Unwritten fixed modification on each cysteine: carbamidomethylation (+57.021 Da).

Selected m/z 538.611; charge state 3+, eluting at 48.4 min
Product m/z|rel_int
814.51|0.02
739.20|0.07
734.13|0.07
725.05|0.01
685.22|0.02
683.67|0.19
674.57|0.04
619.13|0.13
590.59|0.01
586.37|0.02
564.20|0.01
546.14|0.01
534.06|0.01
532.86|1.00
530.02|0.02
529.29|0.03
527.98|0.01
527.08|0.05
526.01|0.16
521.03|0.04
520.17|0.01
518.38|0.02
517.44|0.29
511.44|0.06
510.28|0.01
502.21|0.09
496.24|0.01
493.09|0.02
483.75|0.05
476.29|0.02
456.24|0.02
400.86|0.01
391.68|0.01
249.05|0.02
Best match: M[Oxidation]TEGEVHEVNIVLK
Match confidence: 99%
Other contenders: none found
Modifications: oxidation on M1 | Monoisotopic mass: 1612.8131 Da | Matched intensity: 60% | Backbone bonds with an ion: 4 of 13 | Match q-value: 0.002 | Species: Escherichia coli | Neutral mass: 1612.811 Da
Fragment assignments: y8++ (476.29), y9++ (526.01), precursor-H2O+++ (532.86), y11++ (619.13), y12-H2O++ (674.57), y12++ (683.67)

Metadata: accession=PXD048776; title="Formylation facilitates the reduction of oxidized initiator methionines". Material from Escherichia coli was analysed. Experimental condition: method: C18 nanoLC, Orbitrap Fusion Lumos, positive mode, DDA CID. Digest: trypsin. The experiment used CID for fragmentation. The fragment scans are low resolution (about ±0.5 m/z).